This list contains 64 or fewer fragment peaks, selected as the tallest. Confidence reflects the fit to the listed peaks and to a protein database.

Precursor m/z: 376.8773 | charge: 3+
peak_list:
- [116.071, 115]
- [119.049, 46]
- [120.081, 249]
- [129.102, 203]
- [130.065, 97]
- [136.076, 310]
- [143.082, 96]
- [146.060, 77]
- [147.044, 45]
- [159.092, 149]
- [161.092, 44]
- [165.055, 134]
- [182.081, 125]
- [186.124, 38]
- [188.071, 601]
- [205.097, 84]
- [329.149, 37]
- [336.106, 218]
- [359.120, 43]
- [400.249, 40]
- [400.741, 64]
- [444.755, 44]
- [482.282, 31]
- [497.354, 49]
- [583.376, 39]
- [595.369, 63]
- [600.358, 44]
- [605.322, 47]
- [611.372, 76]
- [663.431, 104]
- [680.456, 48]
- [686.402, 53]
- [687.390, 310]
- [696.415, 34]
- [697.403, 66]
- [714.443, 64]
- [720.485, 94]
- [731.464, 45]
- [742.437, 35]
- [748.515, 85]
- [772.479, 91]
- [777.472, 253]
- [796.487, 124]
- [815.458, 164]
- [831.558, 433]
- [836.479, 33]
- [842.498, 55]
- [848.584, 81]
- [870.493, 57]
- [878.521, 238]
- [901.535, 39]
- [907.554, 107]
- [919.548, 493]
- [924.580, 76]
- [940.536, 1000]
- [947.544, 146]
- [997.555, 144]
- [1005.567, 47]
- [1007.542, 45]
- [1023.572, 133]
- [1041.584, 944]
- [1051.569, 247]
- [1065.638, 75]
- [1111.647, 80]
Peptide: STSRVRLFY (confident, 99%)
Modifications: none; Calculated mass: 1127.6087 Da; Precursor error: +1.2 ppm; Explained intensity: 43%; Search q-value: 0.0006; Protein's organism: Homo sapiens; Neutral mass: 1127.610 Da
Fragment annotation:
120.081  immonium F
136.076  immonium Y
161.092  a2
182.081  y1
329.149  y2
400.741  b7(2+)
687.390  b6
697.403  y5
836.479  y6-NH3
919.548  a8
940.536  y7
947.544  b8
1023.572  y8-H2O
1041.584  y8

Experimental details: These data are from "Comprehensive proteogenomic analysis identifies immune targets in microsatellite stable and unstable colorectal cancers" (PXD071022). The sample analysed here came from Homo sapiens. HLA class I immunopeptidomics of primary colorectal tumours was combined with matched RNA-seq. The aim was to find tumour-associated and aberrantly expressed tumour-specific antigens, and to test whether microsatellite-stable tumours are antigen poor compared with microsatellite-unstable ones. Each tumour gave one immunoprecipitation, injected twice. The sample: material: primary tumor tissue (colon); clinical group: colorectal adenocarcinoma; extract: HLA class I peptides (W6/32 immunoprecipitation). These peptides were analyzed without prior protease digestion. The instrument used was Orbitrap Ascend.